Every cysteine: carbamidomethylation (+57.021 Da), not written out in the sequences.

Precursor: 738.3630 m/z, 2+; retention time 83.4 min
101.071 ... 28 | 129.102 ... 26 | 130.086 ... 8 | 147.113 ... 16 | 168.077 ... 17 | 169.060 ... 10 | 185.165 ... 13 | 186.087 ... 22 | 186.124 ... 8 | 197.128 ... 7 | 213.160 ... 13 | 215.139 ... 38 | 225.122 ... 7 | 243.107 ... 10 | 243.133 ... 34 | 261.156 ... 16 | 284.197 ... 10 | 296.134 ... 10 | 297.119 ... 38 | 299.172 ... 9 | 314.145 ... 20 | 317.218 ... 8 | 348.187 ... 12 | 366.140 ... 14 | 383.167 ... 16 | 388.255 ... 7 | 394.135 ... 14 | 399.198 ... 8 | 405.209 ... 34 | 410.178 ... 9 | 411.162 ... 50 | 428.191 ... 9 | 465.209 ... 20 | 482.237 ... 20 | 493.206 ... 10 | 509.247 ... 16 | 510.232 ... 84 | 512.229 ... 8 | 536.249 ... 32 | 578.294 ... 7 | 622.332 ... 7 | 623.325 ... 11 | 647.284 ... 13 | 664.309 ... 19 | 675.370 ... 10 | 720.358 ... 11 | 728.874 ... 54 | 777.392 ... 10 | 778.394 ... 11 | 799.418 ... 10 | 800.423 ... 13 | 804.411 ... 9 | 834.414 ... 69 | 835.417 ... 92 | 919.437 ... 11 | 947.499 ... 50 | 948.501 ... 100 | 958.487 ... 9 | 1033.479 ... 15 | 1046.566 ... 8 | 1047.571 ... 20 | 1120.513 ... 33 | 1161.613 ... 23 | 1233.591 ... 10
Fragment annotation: 147.113 y1; 317.218 y3; 388.255 y4; 675.370 y7; 804.411 y8; 919.437 y9; 1033.479 y10; 1120.513 y11; 1233.591 y12; 243.133 b2; 129.102 y1-H2O; 130.086 y1-NH3; 225.122 b2-H2O; 215.139 a2
Plausible peptides:
1. ELLSNDESEAAGLK (99%)
Elemental formula: C61H102N16O26
Calculated mass: 1474.7151 Da
Mass error: -2.5 ppm
Share of listed intensity explained: 17%
Bonds covered: 9 of 13
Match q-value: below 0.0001
Protein: PH and SEC7 domain-containing protein 3 (PSD3, Q9NYI0)
Position in protein: 994-1007
Order not fixed by the main ion series: E1-L2, S8-A10, G12-L13

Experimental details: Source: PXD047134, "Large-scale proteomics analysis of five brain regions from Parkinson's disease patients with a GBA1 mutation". Organism: Homo sapiens. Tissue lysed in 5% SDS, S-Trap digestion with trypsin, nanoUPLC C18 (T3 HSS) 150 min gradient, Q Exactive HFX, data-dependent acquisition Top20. Experimental condition: material: brain tissue; clinical group: idiopathic Parkinson's disease. The sample was digested using trypsin. Frag. method: HCD.